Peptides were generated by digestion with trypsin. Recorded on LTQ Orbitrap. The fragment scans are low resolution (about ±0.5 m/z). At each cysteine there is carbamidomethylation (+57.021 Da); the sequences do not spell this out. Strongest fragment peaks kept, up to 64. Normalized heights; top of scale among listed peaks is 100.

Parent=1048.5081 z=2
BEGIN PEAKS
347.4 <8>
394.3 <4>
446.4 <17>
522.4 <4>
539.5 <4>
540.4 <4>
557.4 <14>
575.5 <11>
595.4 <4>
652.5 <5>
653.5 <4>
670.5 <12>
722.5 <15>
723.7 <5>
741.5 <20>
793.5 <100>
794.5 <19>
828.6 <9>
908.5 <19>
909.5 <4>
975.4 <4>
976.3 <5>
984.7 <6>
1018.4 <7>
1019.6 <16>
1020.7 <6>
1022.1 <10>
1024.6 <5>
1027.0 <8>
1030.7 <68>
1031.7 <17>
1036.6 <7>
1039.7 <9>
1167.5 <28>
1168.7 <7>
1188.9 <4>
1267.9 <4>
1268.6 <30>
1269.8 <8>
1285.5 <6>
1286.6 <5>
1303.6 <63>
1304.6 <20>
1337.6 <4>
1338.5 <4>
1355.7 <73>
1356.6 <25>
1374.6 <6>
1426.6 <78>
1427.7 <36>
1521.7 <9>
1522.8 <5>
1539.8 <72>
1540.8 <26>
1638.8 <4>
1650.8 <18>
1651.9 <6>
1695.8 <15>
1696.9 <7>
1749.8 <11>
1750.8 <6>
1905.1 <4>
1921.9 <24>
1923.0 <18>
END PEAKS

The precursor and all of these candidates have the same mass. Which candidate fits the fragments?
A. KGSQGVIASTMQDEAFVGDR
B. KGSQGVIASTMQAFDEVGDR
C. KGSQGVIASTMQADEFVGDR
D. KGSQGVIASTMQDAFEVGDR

(D)
Match counts for b and y ions: 23 for A, 22 for B, 22 for C and 27 for D.

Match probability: 99%
Matched peaks: y7 = 793.5; y13 = 1426.6; y12 = 1355.7; y14 = 1539.8; b13 = 1303.6; y13+i = 1427.7; y11 = 1268.6; y10 = 1167.5; y14+i = 1540.8; y12+i = 1356.6; b19 = 1921.9; b13+i = 1304.6; b8 = 741.5; y8 = 908.5; y7+i = 794.5; b19+i = 1923.0; b16 = 1650.8; y4 = 446.4; y9-NH3 = 1019.6; y16 = 1695.8; y6 = 722.5; b6 = 557.4; b7 = 670.5; b17 = 1749.8; y5 or y10-H2O²⁺ = 575.5; b15 or y14-H2O = 1521.7; precursor-H2O²⁺ = 1039.7; b9 = 828.6; y3 = 347.4; y9 = 1036.6; y10+i = 1168.7; y16+i = 1696.9; b14 = 1374.6; b16+i = 1651.9; y9-NH3+i = 1020.7; y19²⁺ = 984.7; b17+i = 1750.8; y6+i = 723.7; y8+i = 909.5; y12-H2O = 1337.6; y15 = 1638.8